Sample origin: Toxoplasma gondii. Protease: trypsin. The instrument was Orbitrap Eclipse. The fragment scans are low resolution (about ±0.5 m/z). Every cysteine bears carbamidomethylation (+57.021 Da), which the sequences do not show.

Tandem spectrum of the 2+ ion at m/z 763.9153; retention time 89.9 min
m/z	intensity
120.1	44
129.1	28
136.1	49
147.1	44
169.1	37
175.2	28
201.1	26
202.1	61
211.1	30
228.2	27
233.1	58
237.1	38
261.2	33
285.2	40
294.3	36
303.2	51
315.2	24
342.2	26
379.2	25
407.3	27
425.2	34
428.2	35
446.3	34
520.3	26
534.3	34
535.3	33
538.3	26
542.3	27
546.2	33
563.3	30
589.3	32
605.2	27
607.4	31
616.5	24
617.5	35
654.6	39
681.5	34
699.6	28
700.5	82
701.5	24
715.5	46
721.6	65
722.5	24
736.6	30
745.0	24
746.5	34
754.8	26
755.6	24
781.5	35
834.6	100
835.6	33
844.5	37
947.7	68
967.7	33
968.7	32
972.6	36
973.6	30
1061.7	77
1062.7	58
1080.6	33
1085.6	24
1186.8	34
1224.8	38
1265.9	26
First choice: SNTYNLINSIIFK
Conf.: near certain, 99%
Other candidates: none found
Molecular formula: C70H111N17O21 | Precursor mass error: +1.3 ppm | Intensity explained: 39% | Protein match: Chaperone clp, putative (TGME49_302000, S8EMK0) | Residues: 130-142 | Organism: Toxoplasma gondii
Peak identities: y1 +K = 147.1, y2 +F = 294.3, y3 +I = 407.3, y4 +I = 520.3, y5 +S = 607.4, y6 +N = 721.6, y7 +I = 834.6, y8 +L = 947.7, y9 +N = 1061.7, y10 +Y = 1224.8, b2 +SN = 202.1, b3 +T = 303.2, b3-H2O = 285.2, b5-NH3 = 563.3, precursor-H2O++ = 754.8, imm(F) = 120.1, imm(Y) = 136.1, y6 isotope = 722.5, y7 isotope = 835.6, y9 isotope = 1062.7